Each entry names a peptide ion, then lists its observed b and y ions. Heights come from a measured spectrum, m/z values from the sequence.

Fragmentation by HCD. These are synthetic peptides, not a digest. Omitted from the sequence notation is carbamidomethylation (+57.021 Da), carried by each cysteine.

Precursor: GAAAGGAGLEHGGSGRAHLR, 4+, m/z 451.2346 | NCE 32
129.066 49% b2; 175.119 21% y1; 200.103 54% b3; 271.140 9% b4; 328.162 3% b5; 349.857 19% y10³⁺; 392.871 5% y11³⁺; 427.241 8% y8²⁺; 430.566 11% y12³⁺; 449.573 45% y13³⁺;
455.752 58% y9²⁺; 473.252 30% y14³⁺; 492.259 33% y15³⁺; 496.299 4% y4; 511.266 99% y16³⁺; 524.281 100% y10²⁺; 534.945 24% y17³⁺; 558.624 4% y18³⁺; 588.803 94% y11²⁺; 645.345 29% y12²⁺;
673.855 93% y13²⁺; 709.374 18% y14²⁺; 737.885 17% y15²⁺; 766.395 46% y16²⁺; 801.914 9% y17²⁺

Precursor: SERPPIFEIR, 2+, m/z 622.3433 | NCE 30
175.119 29% y1; 217.082 8% b2; 288.203 100% y2; 373.183 59% b3; 387.729 2% y6²⁺; 436.255 26% y7²⁺; 478.745 4% b8²⁺; 514.306 33% y8²⁺; 564.314 3% y4; 680.373 5% b6;
774.451 7% y6; 827.441 9% b7; 871.504 84% y7; 956.484 95% b8; 1069.568 13% b9

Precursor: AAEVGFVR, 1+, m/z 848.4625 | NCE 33
143.081 20% b2; 175.119 100% y1; 272.124 49% b3; 428.214 26% b5; 478.277 11% y4; 575.282 31% b6; 577.346 100% y5; 674.351 13% b7

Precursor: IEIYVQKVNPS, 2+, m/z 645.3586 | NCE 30
203.103 67% y2; 243.134 100% b2; 317.146 8% y3; 356.218 27% b3; 386.222 2% y7²⁺; 467.753 2% y8²⁺; 519.281 10% b4; 524.295 2% y9²⁺; 544.309 14% y5; 618.350 14% b5;
672.367 22% y6; 746.408 3% b6; 771.436 26% y7; 874.503 2% b7; 934.499 24% y8; 973.572 7% b8; 1047.583 14% y9; 1087.615 11% b9; 1176.626 2% y10

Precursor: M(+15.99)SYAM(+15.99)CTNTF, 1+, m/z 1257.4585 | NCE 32
235.075 58% b2; 398.138 88% b3; 469.175 100% b4; 616.211 40% b5; 642.255 10% y5; 789.291 7% y6

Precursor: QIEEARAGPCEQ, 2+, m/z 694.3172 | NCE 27
147.076 39% y1; 242.150 26% b2; 276.119 12% y2; 371.193 7% b3; 436.150 4% y3; 476.746 2% b9²⁺; 500.235 4% b4; 509.225 1% y9²⁺; 533.202 35% y4; 573.746 3% y10²⁺;
590.224 17% y5; 621.283 6% b11²⁺; 630.288 2% y11²⁺; 661.261 13% y6; 727.373 10% b6; 798.410 9% b7; 817.362 23% y7; 855.432 13% b8; 888.399 32% y8; 1017.442 33% y9;
1112.515 8% b10; 1146.484 100% y10; 1241.558 10% b11; 1259.568 7% y11

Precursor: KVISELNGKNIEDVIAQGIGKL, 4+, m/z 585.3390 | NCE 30
132.102 14% y1; 228.171 5% b2; 260.197 8% y2; 308.195 5% y6²⁺; 317.218 26% y3; 341.255 13% b3; 343.713 7% y7²⁺; 400.255 6% y8²⁺; 428.287 2% b4; 430.302 8% y4;
480.928 3% b13³⁺; 485.290 3% b9²⁺; 487.324 52% y5; 542.311 5% b10²⁺; 557.329 15% b5; 575.324 3% b16³⁺; 598.854 8% b11²⁺; 615.382 20% y6; 637.018 3% b18³⁺; 663.375 10% b12²⁺;
670.413 11% b6; 685.388 2% y13²⁺; 686.420 64% y7; 720.888 100% b13²⁺; 770.422 73% b14²⁺; 777.946 3% y15²⁺; 784.456 7% b7; 799.504 17% y8; 826.965 12% b15²⁺; 841.478 3% b8;
862.483 4% b16²⁺; 955.023 3% b18²⁺; 969.573 4% b9; 1013.599 2% y10; 1196.700 1% b11

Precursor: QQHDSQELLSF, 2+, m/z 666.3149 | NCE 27
166.086 100% y1; 253.118 91% y2; 366.202 5% y3; 427.175 58% b7²⁺; 483.717 62% b8²⁺; 540.259 9% b9²⁺; 724.301 7% b6; 853.344 51% b7; 938.447 7% y8; 966.428 75% b8;
1079.512 32% b9

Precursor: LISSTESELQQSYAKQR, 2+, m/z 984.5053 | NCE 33
175.119 40% y1; 227.175 53% b2; 303.178 50% y2; 314.207 13% b3; 431.272 50% y3; 502.310 37% y4; 665.373 33% y5; 752.405 80% y6; 827.905 30% y14²⁺; 847.404 13% b8;
871.421 90% y15²⁺; 880.464 83% y7; 927.963 13% y16²⁺; 1008.522 100% y8; 1121.606 77% y9; 1250.649 37% y10; 1337.681 77% y11; 1466.723 37% y12; 1741.835 17% y15

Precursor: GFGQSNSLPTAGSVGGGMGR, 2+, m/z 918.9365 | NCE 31
205.097 4% b2; 262.119 1% b3; 390.177 2% b4; 420.202 1% y4; 477.209 3% b5; 523.756 2% y12²⁺; 534.245 7% y6; 633.314 3% y7; 720.346 3% y8; 777.367 11% y9;
791.368 1% b8; 848.404 6% y10; 949.452 4% y11; 1046.505 100% y12; 1159.589 10% y13; 1246.621 9% y14; 1360.649 6% b15; 1447.696 8% y16

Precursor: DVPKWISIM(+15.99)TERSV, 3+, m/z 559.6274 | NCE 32
215.103 32% b2; 361.219 16% y3; 369.676 11% y6²⁺; 426.218 11% y7²⁺; 469.734 5% y8²⁺; 490.262 27% y4; 591.310 100% y5; 626.330 7% b5; 683.363 16% y11²⁺; 731.890 66% y12²⁺;
738.345 84% y6; 826.446 9% b7; 851.429 14% y7; 938.461 30% y8; 1051.545 20% y9; 1237.625 27% y10

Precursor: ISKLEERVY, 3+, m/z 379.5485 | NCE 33
182.081 5% y1; 201.123 1% b2; 281.150 2% y2; 329.218 8% b3; 437.251 8% y3; 468.761 9% y7²⁺; 512.277 9% y8²⁺; 566.293 30% y4; 695.336 51% y5; 808.420 100% y6

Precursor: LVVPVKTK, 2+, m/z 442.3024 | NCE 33
147.113 5% y1; 213.160 82% b2; 248.160 8% y2; 286.692 23% y5²⁺; 312.228 4% b3; 336.226 6% y6²⁺; 376.255 21% y3; 475.324 8% y4; 572.377 100% y5; 671.445 49% y6;
770.513 7% y7